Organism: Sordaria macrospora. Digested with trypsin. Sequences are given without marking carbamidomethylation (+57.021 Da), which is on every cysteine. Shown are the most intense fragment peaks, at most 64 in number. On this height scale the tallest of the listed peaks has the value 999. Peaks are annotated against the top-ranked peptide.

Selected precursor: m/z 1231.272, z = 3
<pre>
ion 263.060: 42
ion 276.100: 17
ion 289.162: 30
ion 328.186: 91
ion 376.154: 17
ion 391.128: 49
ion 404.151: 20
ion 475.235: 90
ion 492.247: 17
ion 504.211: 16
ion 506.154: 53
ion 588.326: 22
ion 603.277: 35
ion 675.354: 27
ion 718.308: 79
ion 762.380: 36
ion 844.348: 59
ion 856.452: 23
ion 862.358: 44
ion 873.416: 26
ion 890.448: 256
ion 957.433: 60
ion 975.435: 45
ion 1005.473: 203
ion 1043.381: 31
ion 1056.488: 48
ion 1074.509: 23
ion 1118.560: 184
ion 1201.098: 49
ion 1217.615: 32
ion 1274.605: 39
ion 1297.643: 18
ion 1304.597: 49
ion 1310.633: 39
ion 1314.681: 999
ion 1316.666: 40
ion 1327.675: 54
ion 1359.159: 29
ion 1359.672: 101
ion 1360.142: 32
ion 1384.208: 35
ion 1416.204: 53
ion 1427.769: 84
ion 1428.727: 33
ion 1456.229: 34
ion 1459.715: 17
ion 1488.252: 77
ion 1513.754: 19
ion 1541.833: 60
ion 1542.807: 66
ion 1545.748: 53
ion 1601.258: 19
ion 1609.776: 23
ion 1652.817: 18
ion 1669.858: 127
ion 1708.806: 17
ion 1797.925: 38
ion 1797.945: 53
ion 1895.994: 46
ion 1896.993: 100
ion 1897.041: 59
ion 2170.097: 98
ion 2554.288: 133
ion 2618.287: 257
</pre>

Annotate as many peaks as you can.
[(289.162, "y2"), (475.235, "y3"), (588.326, "y4"), (675.354, "y5"), (762.380, "y6"), (890.448, "y7"), (1005.473, "y8"), (1118.560, "y9"), (1217.615, "y10"), (1314.681, "y11"), (1427.769, "y12"), (1541.833, "y13"), (1669.858, "y14"), (1797.945, "y15"), (1897.041, "y16"), (2170.097, "y19"), (2618.287, "y23"), (1359.159, "y24++"), (328.186, "b3"), (603.277, "b5"), (718.308, "b6"), (862.358, "b8"), (975.435, "b9"), (1074.509, "b10"), (873.416, "y7-NH3"), (1297.643, "y11-NH3"), (1652.817, "y14-NH3"), (2554.288, "y23-CH4SO"), (844.348, "b8-H2O"), (957.433, "b9-H2O"), (1056.488, "b10-H2O"), (276.100, "internal-M[Oxidation]Q"), (376.154, "internal-LDM[Oxidation]"), (391.128, "internal-DM[Oxidation]Q"), (504.211, "internal-LDM[Oxidation]Q"), (506.154, "internal-DM[Oxidation]QD")]

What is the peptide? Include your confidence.
VLDM[Oxidation]QDGSIVAM[Oxidation]TETGDVKQNLPVIDQSSLWNR
Certainty: 0.99

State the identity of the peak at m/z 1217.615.
Ion: y10. m/z: 1217.615. Corresponds to the last 10 residues (VIDQSSLWNR), charge 1+.